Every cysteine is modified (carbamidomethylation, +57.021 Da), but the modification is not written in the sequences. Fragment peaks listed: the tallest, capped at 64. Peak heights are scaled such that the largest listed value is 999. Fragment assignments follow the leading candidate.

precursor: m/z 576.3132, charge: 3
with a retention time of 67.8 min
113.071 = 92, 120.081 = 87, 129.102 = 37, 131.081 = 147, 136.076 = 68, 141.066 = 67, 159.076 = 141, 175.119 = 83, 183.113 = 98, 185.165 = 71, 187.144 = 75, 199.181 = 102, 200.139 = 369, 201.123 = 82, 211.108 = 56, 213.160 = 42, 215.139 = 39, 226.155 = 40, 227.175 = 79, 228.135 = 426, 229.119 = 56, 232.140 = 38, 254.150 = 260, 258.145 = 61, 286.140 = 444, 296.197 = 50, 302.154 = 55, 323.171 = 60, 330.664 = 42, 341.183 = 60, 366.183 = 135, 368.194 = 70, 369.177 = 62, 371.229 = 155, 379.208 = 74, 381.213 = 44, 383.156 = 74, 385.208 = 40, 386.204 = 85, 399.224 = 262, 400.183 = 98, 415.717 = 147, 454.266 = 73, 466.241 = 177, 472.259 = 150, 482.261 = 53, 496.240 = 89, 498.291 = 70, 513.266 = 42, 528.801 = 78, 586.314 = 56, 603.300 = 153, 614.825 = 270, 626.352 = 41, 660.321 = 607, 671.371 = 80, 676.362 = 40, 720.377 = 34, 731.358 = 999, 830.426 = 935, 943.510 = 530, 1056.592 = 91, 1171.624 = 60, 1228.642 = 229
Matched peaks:
120.081 imm. F
131.081 a2+
141.066 b2-H2O+
159.076 b2+
175.119 y1+
185.165 IV-CO internal
187.144 TL-CO internal
199.181 II-CO internal
200.139 LN-CO internal
201.123 DI-CO internal
213.160 IV internal
215.139 TL internal
227.175 II internal
228.135 LN internal
229.119 DI internal
232.140 y2+
254.150 b3-H2O+
286.140 IGD internal
302.154 y5++
330.664 y6++
366.183 y7++
368.194 b4-H2O+
369.177 b4-NH3+
379.208 y3+
386.204 b4+
399.224 IGDI internal
400.183 NIGD internal
415.717 y8++
466.241 y4+
472.259 y9++
482.261 b5-NH3+
528.801 y10++
586.314 y11++
603.300 y5+
614.825 y12++
660.321 y6+
671.371 y13++
731.358 y7+
830.426 y8+
943.510 y9+
1056.592 y10+
1171.624 y11+
1228.642 y12+
Sequence: GTLNIGDIIVAGHSFGR [99%]
Modifications: none
Chemical formula: C76H123N23O23
Theoretical neutral mass: 1725.9162 Da
Precursor error: +0.9 ppm
Matched intensity: 86%
Cleavages seen: 14 of 16
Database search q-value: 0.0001
Source protein: Translation initiation factor IF-2 (infB, A0A857DH42)
Protein positions: 746-762
Protein's organism: Dehalobacter restrictus
Precursor neutral mass: 1725.918 Da
Order not shown by the fragments: G1-T2, L3-N4

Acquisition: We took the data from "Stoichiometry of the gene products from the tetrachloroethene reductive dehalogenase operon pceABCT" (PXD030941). The sample was sourced from Dehalobacter restrictus. Protein digestion was performed with trypsin. Setup: Orbitrap Exploris 480, HCD.